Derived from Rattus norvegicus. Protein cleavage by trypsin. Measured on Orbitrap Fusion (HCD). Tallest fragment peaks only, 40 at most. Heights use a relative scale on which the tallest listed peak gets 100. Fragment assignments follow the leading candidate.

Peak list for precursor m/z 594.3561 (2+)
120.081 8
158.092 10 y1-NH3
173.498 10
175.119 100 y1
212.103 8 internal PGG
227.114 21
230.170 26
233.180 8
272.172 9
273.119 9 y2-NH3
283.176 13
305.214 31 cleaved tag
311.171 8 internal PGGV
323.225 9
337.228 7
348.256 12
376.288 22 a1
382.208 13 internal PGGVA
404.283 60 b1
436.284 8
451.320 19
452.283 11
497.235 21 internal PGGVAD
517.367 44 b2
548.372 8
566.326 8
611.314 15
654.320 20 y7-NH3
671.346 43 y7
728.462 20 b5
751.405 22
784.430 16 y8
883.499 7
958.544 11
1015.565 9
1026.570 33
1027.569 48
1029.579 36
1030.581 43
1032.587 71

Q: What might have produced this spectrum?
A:
  [TMTpro]-VIPGGVADR	confident, 99%

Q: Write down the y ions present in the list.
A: y1, y7 and y8.

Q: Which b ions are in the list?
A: b1, b2 and b5.